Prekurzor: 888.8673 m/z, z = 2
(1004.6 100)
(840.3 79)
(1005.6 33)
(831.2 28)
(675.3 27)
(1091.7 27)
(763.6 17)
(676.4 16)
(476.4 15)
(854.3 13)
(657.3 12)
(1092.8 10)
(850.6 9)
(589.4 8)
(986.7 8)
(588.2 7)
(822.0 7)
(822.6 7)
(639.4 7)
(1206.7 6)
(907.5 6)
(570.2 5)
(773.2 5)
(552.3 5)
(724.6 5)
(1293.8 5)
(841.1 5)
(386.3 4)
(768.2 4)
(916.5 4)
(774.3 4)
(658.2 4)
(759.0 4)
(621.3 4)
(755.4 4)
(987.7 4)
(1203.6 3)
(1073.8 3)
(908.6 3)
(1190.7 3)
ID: GSS[Phospho]GDSDSPGSSSLSLTR, 0.55 / GS[Phospho]SGDSDSPGSSSLSLTR, 0.35
Protein: SH3 and PX domain-containing protein 2A (SH3PXD2A, Q5TCZ1) | Species: Homo sapiens | Measured neutral mass: 1775.720 Da
Assignments for the leading candidate: 386.3 b(5)-H3PO4 | 476.4 y(4) | 588.2 b(7)-H3PO4 | 589.4 y(5) | 675.3 b(8)-H3PO4 | 755.4 b(8)-H2O | 763.6 y(7) | 768.2 y(16)-H3PO4²⁺ | 773.2 b(8) | 840.3 precursor-H3PO4²⁺ | 850.6 y(8) | 907.5 y(9) | 908.6 y(9) M+1 | 916.5 b(11)-H3PO4 | 986.7 y(10)-H2O | 987.7 y(10)-H2O M+1 | 1004.6 y(10) | 1005.6 y(10) M+1 | 1073.8 y(11)-H2O | 1091.7 y(11) | 1092.8 y(11) M+1 | 1203.6 b(14)-H3PO4 | 1206.7 y(12) | 1293.8 y(13)

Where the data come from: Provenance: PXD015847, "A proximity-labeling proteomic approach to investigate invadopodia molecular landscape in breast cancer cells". The sample derives from Homo sapiens. BioID proximity biotinylation was used to map the in-cell neighbours of the invadopodia protein Tks5 in MDA-MB-231 breast cancer cells seeded on gelatin. Biotinylated proteins captured from cells expressing full-length Tks5-BirA*, PX-domain-deleted Tks5-BirA* (short form, not localized to invadopodia) or BirA* alone were compared by label-free quantification, with biological duplicates each injected three times. Digestion of the proteins employed trypsin. Note that the instrument was LTQ Orbitrap Velos. Fragment masses are of low resolution, good to about 0.5 m/z.